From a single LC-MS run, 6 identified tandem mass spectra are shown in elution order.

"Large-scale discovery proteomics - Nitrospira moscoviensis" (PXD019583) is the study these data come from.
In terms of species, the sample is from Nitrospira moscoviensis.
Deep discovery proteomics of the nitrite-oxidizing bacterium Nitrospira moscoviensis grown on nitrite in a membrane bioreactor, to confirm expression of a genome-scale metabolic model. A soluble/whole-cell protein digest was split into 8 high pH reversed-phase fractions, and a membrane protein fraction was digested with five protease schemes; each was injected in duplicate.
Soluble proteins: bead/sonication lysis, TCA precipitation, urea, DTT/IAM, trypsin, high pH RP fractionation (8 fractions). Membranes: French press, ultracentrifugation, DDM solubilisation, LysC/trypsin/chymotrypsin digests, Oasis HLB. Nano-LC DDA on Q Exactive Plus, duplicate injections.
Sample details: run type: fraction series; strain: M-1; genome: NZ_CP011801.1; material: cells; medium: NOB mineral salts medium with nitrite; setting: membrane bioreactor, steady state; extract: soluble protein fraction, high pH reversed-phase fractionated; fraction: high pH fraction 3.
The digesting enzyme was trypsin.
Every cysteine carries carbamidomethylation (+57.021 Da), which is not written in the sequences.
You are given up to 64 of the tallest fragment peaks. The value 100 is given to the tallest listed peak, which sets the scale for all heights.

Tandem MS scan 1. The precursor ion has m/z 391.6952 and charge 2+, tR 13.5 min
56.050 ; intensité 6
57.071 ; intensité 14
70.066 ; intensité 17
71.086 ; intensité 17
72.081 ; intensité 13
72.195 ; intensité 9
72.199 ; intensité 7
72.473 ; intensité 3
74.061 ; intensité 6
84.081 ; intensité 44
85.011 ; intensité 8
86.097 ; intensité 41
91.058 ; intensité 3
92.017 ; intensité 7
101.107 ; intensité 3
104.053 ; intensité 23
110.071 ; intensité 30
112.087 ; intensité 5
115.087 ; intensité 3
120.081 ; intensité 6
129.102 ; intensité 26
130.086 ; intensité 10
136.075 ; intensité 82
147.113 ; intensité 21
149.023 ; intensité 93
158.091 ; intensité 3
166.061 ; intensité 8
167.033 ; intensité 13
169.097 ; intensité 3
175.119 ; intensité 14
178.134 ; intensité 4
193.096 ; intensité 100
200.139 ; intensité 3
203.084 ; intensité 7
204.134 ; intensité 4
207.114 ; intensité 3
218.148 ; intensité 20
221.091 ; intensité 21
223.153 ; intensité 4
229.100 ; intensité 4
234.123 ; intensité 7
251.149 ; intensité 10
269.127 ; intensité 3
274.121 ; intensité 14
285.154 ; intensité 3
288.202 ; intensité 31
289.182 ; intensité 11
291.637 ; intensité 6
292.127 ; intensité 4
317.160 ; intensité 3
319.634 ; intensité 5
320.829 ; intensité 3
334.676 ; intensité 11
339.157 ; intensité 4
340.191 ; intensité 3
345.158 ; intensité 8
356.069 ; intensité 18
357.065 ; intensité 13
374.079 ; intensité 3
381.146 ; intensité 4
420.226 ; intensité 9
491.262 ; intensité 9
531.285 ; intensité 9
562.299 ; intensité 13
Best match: GYAAMAAK
Reliability: confident
Elemental formula: C34H55N9O10S; Theoretical neutral mass: 781.3793 Da; Precursor mass error: -4.4 ppm; Taxon: Nitrospira moscoviensis
Annotation: 147.11 y(1), 218.15 y(2), 289.18 y(3), 420.23 y(4), 491.26 y(5), 562.30 y(6), 221.09 b(2), 292.13 b(3), 129.10 y(1)-H2O, 130.09 y(1)-NH3, 200.14 y(2)-H2O, 193.10 a(2), 274.12 int AAM, 345.16 int AAMA, 84.08 immonium K-NH3, 101.11 immonium K, 104.05 immonium M, 136.08 immonium Y

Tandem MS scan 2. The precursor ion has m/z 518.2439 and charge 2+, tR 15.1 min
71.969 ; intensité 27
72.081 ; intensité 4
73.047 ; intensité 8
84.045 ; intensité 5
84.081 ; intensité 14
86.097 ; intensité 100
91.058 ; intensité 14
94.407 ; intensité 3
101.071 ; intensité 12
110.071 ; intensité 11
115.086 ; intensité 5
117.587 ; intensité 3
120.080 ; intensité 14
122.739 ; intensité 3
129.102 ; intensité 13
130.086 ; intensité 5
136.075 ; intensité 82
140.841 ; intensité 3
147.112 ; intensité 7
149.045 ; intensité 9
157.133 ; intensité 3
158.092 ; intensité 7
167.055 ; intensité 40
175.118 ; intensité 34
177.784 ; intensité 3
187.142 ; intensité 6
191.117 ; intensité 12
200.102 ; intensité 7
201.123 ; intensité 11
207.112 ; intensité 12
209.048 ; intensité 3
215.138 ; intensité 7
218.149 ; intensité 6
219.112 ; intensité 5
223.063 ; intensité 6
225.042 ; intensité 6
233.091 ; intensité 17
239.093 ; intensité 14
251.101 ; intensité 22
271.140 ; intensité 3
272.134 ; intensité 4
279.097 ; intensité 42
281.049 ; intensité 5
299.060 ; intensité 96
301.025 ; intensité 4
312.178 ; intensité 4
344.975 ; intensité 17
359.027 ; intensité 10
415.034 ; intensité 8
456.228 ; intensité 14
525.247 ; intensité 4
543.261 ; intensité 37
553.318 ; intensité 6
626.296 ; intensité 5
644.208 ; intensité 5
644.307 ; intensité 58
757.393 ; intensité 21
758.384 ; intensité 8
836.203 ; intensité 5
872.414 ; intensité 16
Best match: YDITSGSHR
Reliability: confident
Elemental formula: C43H66N14O16; Theoretical neutral mass: 1034.4781 Da; Precursor mass error: -4.7 ppm; Taxon: Nitrospira moscoviensis
Annotation: 175.12 y(1), 312.18 y(2), 456.23 y(4), 543.26 y(5), 272.13 y(5)++, 644.31 y(6), 757.39 y(7), 872.41 y(8), 279.10 b(2), 158.09 y(1)-NH3, 525.25 y(5)-H2O, 626.30 y(6)-H2O, 251.10 a(2), 187.14 int IT-CO, 215.14 int IT, 86.10 immonium L/I, 110.07 immonium H, 136.08 immonium Y

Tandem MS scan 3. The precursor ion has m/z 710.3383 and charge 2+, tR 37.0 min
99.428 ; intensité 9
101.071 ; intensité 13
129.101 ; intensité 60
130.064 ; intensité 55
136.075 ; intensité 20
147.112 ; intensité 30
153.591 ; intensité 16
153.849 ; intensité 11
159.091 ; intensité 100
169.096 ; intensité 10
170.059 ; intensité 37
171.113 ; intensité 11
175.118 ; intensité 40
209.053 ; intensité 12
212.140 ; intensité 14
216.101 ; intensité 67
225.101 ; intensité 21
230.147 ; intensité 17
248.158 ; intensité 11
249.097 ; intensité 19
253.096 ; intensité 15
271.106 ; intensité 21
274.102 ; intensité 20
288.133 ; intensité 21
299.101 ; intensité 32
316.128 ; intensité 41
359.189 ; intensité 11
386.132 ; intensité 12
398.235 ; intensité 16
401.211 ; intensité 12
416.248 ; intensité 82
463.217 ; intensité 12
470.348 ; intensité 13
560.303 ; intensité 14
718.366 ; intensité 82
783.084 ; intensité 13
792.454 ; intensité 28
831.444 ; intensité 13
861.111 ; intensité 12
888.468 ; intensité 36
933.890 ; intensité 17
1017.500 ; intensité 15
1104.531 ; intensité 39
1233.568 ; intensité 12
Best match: WESEGIGTGSPATK
Reliability: confident
Elemental formula: C61H94N16O23; Theoretical neutral mass: 1418.6678 Da; Precursor mass error: -4.0 ppm; Taxon: Nitrospira moscoviensis
Annotation: 147.11 y(1), 248.16 y(2), 416.25 y(4), 560.30 y(6), 718.37 y(8), 831.44 y(9), 888.47 y(10), 1017.50 y(11), 1104.53 y(12), 1233.57 y(13), 316.13 b(2), 129.10 y(1)-H2O, 230.15 y(2)-H2O, 398.24 y(4)-H2O, 288.13 a(2), 274.10 int SEG, 159.09 immonium W

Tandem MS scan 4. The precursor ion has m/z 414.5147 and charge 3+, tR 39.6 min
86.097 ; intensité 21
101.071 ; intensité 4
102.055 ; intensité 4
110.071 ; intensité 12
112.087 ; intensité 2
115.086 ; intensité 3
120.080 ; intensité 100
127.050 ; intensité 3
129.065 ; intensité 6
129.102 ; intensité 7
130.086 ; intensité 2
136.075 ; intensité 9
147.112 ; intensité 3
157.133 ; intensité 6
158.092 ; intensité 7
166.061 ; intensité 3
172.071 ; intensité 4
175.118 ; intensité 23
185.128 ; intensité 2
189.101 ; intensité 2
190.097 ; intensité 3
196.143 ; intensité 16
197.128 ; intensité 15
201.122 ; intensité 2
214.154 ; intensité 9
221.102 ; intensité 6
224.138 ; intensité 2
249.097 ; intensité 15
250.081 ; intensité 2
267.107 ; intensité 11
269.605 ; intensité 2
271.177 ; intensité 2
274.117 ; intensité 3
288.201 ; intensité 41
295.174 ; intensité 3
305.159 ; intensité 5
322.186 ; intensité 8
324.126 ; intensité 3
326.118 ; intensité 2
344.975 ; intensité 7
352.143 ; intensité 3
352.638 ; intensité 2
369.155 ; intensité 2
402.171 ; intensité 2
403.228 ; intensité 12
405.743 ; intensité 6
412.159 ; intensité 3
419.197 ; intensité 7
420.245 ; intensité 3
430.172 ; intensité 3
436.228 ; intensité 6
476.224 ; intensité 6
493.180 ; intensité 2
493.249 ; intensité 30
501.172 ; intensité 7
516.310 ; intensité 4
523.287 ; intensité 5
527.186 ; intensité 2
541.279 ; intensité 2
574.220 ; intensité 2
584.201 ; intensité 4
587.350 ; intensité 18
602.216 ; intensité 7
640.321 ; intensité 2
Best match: EHYDGFGNFR
Reliability: confident
Elemental formula: C56H72N16O17; Theoretical neutral mass: 1240.5261 Da; Precursor mass error: -3.1 ppm; Taxon: Nitrospira moscoviensis
Annotation: 175.12 y(1), 322.19 y(2), 436.23 y(3), 493.25 y(4), 640.32 y(5), 267.11 b(2), 430.17 b(3), 602.22 b(5), 158.09 y(1)-NH3, 305.16 y(2)-NH3, 419.20 y(3)-NH3, 476.22 y(4)-NH3, 249.10 b(2)-H2O, 412.16 b(3)-H2O, 527.19 b(4)-H2O, 584.20 b(5)-H2O, 102.06 a(1), 402.17 a(3), 574.22 a(5), 172.07 int GN, 110.07 immonium H, 112.09 immonium R-NH3, 120.08 immonium F, 136.08 immonium Y

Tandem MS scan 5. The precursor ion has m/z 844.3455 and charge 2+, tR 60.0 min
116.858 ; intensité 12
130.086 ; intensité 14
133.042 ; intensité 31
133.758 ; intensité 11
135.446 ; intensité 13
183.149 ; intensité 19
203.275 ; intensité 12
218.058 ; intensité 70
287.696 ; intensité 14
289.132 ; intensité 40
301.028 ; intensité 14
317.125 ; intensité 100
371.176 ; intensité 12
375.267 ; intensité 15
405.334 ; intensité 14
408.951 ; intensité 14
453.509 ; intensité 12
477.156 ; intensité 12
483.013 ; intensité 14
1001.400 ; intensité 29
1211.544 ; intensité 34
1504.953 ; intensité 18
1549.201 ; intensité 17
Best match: CGVCPIYDECTWK
Reliability: fairly confident
Elemental formula: C72H106N18O23S3; Theoretical neutral mass: 1686.6840 Da; Precursor mass error: -4.5 ppm; Taxon: Nitrospira moscoviensis
Annotation: 1001.40 y(7), 1211.54 y(9), 218.06 b(2), 317.13 b(3), 477.16 b(4), 130.09 y(1)-NH3, 133.04 a(1), 289.13 a(3), 371.18 int CPI

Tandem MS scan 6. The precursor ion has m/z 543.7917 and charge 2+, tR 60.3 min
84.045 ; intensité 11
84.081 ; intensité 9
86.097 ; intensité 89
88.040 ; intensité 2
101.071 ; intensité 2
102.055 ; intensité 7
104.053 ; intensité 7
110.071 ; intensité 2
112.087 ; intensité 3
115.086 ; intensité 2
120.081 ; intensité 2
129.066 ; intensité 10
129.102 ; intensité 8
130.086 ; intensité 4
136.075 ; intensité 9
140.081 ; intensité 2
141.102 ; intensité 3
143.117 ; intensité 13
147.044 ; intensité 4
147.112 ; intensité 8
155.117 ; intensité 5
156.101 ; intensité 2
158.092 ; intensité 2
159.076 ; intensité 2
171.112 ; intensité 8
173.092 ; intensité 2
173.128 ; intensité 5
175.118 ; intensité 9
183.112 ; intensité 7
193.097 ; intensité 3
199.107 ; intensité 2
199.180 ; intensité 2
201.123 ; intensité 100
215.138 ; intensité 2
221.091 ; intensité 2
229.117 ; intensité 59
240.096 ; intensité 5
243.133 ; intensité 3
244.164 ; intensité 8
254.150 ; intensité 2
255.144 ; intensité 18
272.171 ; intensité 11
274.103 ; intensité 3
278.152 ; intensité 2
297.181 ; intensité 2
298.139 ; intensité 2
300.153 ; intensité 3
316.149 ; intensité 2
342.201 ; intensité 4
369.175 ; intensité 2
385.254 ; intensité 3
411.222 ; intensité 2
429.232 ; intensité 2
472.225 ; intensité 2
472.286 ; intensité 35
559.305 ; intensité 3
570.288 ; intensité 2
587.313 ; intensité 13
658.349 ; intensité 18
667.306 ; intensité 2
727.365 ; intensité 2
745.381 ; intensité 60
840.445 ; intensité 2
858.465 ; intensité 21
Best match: DLLSADSLPR
Reliability: confident
Elemental formula: C46H79N13O17; Theoretical neutral mass: 1085.5717 Da; Precursor mass error: -2.6 ppm; Taxon: Nitrospira moscoviensis
Annotation: 175.12 y(1), 272.17 y(2), 385.25 y(3), 472.29 y(4), 587.31 y(5), 658.35 y(6), 745.38 y(7), 858.47 y(8), 229.12 b(2), 342.20 b(3), 429.23 b(4), 158.09 y(1)-NH3, 255.14 y(2)-NH3, 570.29 y(5)-NH3, 727.37 y(7)-H2O, 411.22 b(4)-H2O, 88.04 a(1), 201.12 a(2), 159.08 int SA, 274.10 int SAD, 298.14 int DSL-H2O, 316.15 int DSL, 86.10 immonium L/I, 112.09 immonium R-NH3